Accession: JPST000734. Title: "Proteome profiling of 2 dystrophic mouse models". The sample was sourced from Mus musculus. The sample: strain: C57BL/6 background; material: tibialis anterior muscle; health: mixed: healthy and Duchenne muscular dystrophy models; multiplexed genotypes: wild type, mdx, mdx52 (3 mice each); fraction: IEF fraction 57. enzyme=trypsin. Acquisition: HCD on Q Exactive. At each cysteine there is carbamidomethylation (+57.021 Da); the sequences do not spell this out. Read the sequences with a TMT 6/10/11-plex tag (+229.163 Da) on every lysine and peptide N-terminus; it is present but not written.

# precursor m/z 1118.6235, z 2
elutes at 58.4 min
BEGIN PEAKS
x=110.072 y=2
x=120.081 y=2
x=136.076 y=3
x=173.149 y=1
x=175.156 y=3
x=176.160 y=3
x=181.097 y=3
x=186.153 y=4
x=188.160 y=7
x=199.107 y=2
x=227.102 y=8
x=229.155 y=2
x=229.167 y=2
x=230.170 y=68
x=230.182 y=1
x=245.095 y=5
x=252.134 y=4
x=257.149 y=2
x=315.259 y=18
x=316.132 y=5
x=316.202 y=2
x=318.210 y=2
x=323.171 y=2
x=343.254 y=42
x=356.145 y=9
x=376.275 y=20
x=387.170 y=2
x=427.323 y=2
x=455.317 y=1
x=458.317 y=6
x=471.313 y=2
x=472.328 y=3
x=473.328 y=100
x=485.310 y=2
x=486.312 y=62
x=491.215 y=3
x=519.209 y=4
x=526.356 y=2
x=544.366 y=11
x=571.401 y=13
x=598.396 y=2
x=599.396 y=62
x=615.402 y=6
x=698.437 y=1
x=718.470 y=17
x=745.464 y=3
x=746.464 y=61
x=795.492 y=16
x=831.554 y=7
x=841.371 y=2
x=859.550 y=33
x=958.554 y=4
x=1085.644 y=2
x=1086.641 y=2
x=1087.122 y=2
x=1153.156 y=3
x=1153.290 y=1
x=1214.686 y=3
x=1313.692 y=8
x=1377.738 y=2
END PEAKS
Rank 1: LE[Methyl]LFLPEEYPM[Oxidation]AAPK, 0.80; LE[Methyl]LFLPEEYP[Oxidation]MAAPK, 0.10
Protein match: Ubiquitin-conjugating enzyme E2 N (Ube2n, P61089)
Taxon: Mus musculus
Observed mass: 2235.232 Da
What each peak is (top candidate):
473.328  y2
230.170  whole tag
486.312  b2
599.396  b3
746.464  b4
343.254  b1
859.550  b5
376.275  y1
315.259  a1
718.470  a4
795.492  y6-CH4SO
571.401  a3
544.366  y3
356.145  internal PEE
1313.692  y10-CH4SO
227.102  internal PE
831.554  a5
615.402  y4
458.317  a2
245.095  internal PM[Oxidation]
316.132  internal PM[Oxidation]A
519.209  internal PEEY
958.554  y7-CH4SO
1214.686  b8
136.076  Imm-Y
199.107  internal PE-CO
1377.738  b9
1086.641  b7 isotope
257.149  internal E[Methyl]L
387.170  internal PM[Oxidation]AA
120.081  Imm-F
526.356  y3-H2O
229.155  internal E[Methyl]L-CO
1085.644  b7
455.317  y2-H2O
698.437  y5-CH4SO